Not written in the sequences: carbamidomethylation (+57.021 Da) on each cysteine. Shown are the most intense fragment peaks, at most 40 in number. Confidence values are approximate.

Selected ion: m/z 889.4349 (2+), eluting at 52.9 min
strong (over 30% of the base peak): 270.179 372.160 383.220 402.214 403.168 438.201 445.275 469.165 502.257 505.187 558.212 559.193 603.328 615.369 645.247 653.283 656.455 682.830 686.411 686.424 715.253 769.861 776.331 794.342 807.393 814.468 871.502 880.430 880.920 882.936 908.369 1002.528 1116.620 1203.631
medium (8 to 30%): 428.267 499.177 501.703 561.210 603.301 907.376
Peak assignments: 445.28 [y4]; 686.42 [y6 +LQ]; 814.47 [y7 +Q]; 871.50 [y8 +G]; 1002.53 [y9 +M]; 505.19 [b5]; 776.33 [b8 +ASL]; 907.38 [b9 +M]; 558.21 [b6-H2O]; 559.19 [b6-NH3]; 645.25 [b7-H2O]; 880.43 [prec-H2O++]; 880.92 [prec-NH3++]
Likeliest peptide: SSDNTASLMGQLQNIAK (0.90)
Modifications: none
Calculated mass: 1776.8676 Da
Precursor error: -7.0 ppm
Matched intensity: 42%
Cleavages seen: 6 of 16

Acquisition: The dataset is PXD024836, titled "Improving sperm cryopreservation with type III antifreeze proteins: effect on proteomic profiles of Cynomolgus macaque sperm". Conditions of this sample: organism: Macaca fascicularis; material: sperm. Protease: trypsin. Run on timsTOF Pro.